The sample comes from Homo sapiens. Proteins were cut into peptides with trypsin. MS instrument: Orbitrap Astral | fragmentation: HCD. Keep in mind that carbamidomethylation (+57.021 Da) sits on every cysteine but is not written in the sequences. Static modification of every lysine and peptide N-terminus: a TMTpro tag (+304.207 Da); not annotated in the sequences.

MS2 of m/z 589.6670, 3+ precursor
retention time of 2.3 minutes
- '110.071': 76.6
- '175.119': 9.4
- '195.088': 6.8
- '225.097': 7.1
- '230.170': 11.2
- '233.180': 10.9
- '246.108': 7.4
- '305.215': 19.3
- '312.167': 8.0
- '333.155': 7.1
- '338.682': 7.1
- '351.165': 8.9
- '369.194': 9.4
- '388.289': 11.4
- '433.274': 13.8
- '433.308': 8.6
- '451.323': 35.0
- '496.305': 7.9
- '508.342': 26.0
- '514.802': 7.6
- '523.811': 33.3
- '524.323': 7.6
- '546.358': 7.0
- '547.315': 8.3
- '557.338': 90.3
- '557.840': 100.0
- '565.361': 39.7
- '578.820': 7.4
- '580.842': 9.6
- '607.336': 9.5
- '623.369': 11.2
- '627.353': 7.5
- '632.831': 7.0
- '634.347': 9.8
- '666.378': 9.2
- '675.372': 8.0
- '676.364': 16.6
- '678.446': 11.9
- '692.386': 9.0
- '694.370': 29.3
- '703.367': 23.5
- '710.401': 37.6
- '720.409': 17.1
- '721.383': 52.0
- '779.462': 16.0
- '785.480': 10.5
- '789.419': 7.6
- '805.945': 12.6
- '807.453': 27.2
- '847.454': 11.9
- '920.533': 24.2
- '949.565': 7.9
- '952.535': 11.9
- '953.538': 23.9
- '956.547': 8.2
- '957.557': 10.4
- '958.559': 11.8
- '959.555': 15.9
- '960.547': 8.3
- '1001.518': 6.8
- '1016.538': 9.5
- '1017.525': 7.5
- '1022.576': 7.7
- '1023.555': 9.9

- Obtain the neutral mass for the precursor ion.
  That works out to 1765.979 Da: (m/z − 1.00728) × 3.

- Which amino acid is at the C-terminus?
  Lysine, K.

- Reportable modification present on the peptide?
  None.

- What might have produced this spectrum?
  SSQSLLHSDGK
P(correct): 0.99

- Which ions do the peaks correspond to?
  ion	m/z
Imm-H	110.07
cleaved tag	305.22
y1-H2O	433.31
y1	451.32
y2	508.34
y8²⁺	580.84
b3	607.34
y3	623.37
a4	666.38
b4-H2O	676.36
y4-H2O	692.39
b4	694.37
y4	710.40
a5	779.46
b5	807.45
y5	847.45
b6	920.53
y6	960.55

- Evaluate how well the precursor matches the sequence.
  The theoretical m/z is 589.6679, which gives an error of -1.6 ppm.

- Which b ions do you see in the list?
  b3, b4, b5 and b6.

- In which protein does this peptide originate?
  Immunoglobulin kappa variable 2D-29 (IGKV2D-29, A0A075B6S2), residues 45 to 55 (shared; other genes: 1).